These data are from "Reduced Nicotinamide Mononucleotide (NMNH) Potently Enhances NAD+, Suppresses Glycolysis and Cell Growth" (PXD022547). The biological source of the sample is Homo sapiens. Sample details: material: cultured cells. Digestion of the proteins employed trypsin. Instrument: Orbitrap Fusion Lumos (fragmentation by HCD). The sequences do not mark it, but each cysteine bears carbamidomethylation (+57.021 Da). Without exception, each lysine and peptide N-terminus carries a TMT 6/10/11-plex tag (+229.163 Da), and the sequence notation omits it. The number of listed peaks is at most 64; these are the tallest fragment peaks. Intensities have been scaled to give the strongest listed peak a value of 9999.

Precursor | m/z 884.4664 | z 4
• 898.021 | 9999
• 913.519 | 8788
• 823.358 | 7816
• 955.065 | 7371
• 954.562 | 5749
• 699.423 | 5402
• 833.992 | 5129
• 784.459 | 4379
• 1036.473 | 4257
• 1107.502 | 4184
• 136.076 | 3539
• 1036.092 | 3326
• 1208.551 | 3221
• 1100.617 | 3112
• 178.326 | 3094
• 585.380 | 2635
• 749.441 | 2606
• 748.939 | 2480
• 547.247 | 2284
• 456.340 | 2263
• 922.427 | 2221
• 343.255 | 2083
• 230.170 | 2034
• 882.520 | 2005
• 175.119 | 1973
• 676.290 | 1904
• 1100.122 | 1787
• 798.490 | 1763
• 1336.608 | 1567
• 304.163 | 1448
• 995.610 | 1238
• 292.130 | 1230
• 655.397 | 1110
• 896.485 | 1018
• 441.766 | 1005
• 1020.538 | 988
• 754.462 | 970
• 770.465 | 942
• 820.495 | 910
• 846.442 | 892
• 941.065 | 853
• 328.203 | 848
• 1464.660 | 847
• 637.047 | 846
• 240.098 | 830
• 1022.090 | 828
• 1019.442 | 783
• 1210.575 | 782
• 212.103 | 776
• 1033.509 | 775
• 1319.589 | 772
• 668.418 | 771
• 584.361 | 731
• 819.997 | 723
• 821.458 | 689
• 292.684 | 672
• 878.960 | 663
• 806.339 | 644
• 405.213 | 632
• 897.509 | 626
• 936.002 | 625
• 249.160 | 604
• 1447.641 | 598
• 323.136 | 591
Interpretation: LIENVDPEKAVQLYQQTANVFENEER [very high]
PTMs: only the fixed ones
Chemical formula: C150[13C]8H250N38[15N]2O51
Matched intensity: 84%
Bond coverage: 22 of 25
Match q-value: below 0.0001
Protein match: Gamma-soluble NSF attachment protein (NAPG, Q99747)
Residues: 124-149
Residues whose order the peaks leave open: P7-K9, N23-E24
Peak labels: y1 (175.119); y2 (304.163); y4 (547.247); y5 (676.290); y6 (823.358); y7 (922.427); y8 (1036.473); y9 (1107.502); y10 (1208.551); y11 (1336.608); y12 (1464.660); b1 (343.255); b2 (456.340); b3 (585.380); b4 (699.423); b5 (798.490); b6 (913.519); b9^2 (748.939); b10^2 (784.459); b11^2 (833.992); b12^2 (898.021); b13^2 (954.562); b14^2 (1036.092); b15^2 (1100.122); y8-NH3 (1019.442); y11-NH3 (1319.589); y12-NH3 (1447.641); b6-NH3 (896.485); YQ internal (292.130); QLY internal (405.213); PEK internal (584.361); PEKA internal (655.397); PEKAV internal (754.462); PEKAVQ internal (882.520); imm Y (136.076); intact tag (230.170); b9^2 isotope (749.441); b13^2 isotope (955.065); b15^2 isotope (1100.617)